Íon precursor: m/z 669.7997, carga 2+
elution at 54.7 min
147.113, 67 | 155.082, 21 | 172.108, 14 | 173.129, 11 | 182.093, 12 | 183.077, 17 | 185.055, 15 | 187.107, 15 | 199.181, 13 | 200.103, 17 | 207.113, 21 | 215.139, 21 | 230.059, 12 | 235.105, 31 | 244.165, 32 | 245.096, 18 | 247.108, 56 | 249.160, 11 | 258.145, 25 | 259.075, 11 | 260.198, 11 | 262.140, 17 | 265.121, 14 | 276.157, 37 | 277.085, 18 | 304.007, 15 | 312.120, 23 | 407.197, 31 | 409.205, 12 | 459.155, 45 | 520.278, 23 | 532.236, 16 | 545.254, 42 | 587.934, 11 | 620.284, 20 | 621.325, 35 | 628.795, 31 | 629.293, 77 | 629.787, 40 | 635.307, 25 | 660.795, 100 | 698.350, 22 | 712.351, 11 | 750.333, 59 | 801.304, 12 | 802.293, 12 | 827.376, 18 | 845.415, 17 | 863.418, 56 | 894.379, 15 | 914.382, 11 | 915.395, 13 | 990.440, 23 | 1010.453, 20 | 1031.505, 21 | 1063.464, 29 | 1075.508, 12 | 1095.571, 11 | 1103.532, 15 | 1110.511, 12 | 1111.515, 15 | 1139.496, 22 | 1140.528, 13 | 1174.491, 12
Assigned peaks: 147.113 y1 | 276.157 y2 | 407.197 y3 | 520.278 y4 | 635.307 y5 | 750.333 y6 | 863.418 y7 | 1010.453 y8 | 1139.496 y9 | 200.103 b2 | 258.145 y2-H2O | 845.415 y7-H2O | 182.093 b2-H2O | 183.077 b2-NH3 | 312.120 b3-NH3 | 459.155 b4-NH3 | 801.304 b7-H2O | 802.293 b7-NH3 | 172.108 a2 | 660.795 precursor-H2O 2+ | 259.075 int EM(+15.99)-H2O | 277.085 int EM(+15.99)
Rank 1: QAEM(+15.99)LDDLMEK (99%)
Molecular formula: C54H91N13O22S2 | Calculated mass: 1337.5843 Da | Order not shown by the fragments: Q1-A2

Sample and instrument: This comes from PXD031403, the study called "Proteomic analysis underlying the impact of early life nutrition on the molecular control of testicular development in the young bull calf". The sample was taken from Bos taurus. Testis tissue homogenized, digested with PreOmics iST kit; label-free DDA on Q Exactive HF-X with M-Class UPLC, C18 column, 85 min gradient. Conditions of this sample: material: testes parenchyma. Enzyme: trypsin. Fragmented by HCD.